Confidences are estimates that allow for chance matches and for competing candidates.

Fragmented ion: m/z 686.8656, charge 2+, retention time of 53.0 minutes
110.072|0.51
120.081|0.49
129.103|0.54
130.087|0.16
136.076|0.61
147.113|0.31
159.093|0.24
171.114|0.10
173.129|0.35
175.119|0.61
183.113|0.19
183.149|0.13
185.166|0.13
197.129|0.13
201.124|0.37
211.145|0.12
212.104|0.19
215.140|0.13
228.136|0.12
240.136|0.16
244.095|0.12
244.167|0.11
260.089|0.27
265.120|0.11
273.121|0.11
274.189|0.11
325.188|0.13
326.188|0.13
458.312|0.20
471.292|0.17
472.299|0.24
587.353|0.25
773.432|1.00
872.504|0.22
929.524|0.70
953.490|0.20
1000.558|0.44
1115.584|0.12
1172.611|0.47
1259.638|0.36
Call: LSGDAGVWEAIVR
Confidence: 0.99
Other contenders: none close
Bond coverage: 11 of 12
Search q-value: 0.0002
Measured neutral mass: 1371.717 Da
Stretches of unproven order: A10-I11
Peaks accounted for: 175.119: y1 | 274.189: y2 | 458.312: y4 | 587.353: y5 | 773.432: y6 | 872.504: y7 | 929.524: y8 | 1000.558: y9 | 1115.584: y10 | 1172.611: y11 | 1259.638: y12 | 201.124: b2 | 183.113: b2-H2O | 240.136: b3-H2O | 173.129: a2 | 228.136: int(AGV) | 244.095: int(GDA) | 260.089: int(SGD) | 159.093: Imm-W

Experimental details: Protein cleavage by trypsin. Note that fragmentation was by HCD.